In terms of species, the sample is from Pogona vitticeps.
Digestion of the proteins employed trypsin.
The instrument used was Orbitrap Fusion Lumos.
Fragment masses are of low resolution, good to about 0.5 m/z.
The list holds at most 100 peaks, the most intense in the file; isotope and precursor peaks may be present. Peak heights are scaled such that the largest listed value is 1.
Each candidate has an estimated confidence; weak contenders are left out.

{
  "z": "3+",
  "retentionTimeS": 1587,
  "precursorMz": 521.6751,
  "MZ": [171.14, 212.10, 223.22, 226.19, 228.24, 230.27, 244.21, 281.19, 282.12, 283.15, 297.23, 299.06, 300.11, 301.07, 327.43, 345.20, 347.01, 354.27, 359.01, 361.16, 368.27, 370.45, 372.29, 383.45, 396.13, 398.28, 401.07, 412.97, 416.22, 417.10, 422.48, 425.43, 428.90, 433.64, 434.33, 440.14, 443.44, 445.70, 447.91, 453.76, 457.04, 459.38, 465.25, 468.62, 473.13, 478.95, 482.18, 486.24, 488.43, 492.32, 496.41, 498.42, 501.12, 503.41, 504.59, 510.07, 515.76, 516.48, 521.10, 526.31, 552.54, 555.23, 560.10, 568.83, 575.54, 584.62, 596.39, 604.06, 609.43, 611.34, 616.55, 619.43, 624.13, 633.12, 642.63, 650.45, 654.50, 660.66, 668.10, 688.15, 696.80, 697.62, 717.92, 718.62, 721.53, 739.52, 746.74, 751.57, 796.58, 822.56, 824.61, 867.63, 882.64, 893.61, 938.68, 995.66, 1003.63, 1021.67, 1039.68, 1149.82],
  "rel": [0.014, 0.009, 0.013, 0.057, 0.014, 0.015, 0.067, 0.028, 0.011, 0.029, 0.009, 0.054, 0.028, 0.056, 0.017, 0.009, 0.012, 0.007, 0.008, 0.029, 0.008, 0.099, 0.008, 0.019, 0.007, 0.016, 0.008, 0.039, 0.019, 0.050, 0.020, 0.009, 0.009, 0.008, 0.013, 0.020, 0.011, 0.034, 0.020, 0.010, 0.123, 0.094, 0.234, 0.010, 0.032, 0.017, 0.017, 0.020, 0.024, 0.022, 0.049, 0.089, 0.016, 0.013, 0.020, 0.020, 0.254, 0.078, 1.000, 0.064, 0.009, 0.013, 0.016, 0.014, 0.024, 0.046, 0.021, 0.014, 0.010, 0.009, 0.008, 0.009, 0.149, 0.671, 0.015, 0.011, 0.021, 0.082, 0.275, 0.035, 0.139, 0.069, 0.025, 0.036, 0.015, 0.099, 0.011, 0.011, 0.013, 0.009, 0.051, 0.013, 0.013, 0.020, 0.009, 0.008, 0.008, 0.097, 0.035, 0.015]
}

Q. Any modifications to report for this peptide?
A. No, nothing to report.

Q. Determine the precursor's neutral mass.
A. Taking the proton mass 1.00728 off the m/z and then multiplying by 3 gives 1562.003 Da.

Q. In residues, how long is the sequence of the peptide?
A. Residues: 15.

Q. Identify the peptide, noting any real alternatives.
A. AVKPKTAKPKAAKPK [very high, 99%]

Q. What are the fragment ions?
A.
171.14 b2
226.19 y2-H2O
244.21 y2
281.19 b3-H2O
370.45 y7++
412.97 b8++
459.38 y13-H2O+++ or y13-NH3+++
465.25 y13+++
498.42 y14+++
515.76 parent-H2O+++
516.48 b10-H2O++
584.62 y11++
596.39 b12++
624.13 y12-H2O++
633.12 y12++
660.66 b13++
696.80 y13++
739.52 y7
824.61 b8
867.63 y8
938.68 y9
1021.67 y10-H2O
1039.68 y10
1149.82 y11-H2O

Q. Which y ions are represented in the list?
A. y2, y7, y8, y9, y10, y11, y12, y13 and y14.

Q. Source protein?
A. Histone H1.4 (H1-4, A0A6J0T843), residues 189 to 203.

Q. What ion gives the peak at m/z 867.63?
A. m/z 867.63 = y8; the last 8 residues (KPKAAKPK), charge 1+.